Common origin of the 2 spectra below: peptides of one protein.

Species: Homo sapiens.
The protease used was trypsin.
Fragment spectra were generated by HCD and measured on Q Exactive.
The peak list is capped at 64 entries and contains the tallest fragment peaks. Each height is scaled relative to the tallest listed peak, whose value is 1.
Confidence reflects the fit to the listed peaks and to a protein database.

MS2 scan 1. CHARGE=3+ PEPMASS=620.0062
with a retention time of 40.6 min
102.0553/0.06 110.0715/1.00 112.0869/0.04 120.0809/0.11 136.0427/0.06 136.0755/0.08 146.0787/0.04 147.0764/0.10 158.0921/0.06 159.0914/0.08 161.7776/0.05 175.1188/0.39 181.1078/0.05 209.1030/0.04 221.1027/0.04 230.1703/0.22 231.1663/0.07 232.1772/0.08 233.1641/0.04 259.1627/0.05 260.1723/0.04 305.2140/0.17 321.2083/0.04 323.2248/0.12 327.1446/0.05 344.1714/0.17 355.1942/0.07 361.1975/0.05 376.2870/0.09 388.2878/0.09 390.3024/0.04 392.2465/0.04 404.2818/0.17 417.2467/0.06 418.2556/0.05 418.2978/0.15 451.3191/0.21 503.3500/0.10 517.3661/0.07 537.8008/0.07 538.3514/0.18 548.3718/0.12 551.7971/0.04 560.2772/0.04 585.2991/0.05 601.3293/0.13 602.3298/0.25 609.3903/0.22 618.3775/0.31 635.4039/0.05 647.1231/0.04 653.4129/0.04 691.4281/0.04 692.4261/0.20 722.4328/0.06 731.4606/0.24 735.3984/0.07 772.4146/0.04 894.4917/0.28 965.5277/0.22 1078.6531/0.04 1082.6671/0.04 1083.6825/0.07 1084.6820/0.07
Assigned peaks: y1 = 451.3191, y2 = 538.3514, y3 = 609.3903, b1 = 404.2818, b2 = 503.3500, b3 = 618.3775, b4 = 731.4606, b5 = 894.4917, b6 = 965.5277, b7++ = 551.7971, y4-CH4SO = 692.4261, a1 = 376.2870, int AH-CO = 181.1078, int AH = 209.1030, imm. H = 110.0715, intact tag = 305.2140
ID: [+304.2071]-VVDLM[+31.9898]AHM[+15.9949]ASK[+304.2071] (prob. 0.90)

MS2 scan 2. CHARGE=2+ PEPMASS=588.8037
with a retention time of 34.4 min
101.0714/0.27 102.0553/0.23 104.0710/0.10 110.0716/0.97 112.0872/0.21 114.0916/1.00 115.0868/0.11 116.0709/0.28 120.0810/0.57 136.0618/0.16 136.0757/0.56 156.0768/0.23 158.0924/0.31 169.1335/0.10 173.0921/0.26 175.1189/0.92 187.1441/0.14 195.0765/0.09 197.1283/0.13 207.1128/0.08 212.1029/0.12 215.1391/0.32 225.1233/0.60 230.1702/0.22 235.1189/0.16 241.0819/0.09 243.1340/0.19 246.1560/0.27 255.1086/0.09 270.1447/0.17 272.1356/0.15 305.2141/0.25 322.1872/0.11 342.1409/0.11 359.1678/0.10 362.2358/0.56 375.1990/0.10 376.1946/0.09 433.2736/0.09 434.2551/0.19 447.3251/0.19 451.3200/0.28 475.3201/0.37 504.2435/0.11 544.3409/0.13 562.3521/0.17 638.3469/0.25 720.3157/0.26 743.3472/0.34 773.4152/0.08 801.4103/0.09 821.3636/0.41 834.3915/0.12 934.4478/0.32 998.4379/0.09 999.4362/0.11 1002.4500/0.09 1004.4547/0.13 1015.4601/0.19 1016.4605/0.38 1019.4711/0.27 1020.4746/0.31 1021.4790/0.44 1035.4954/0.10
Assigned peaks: y1 = 175.1189, y3 = 376.1946, y6 = 743.3472, b1 = 434.2551, b3 = 638.3469, b4 = 801.4103, y1-NH3 = 158.0924, y2-NH3 = 272.1356, y3-NH3 = 359.1678, a4 = 773.4152, imm. E = 102.0553, imm. R-NH3 = 112.0872, imm. F = 120.0810, imm. Y = 136.0757, intact tag = 305.2141
ID: [+304.2071]-EFGYSNR (prob. 0.90)

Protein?
Glyceraldehyde-3-phosphate dehydrogenase (GAPDH, P04406).

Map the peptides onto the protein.
EFGYSNR (317-323), VVDLMAHMASK (324-334).

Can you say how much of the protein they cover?
That is 18 of 335 residues, so 5%.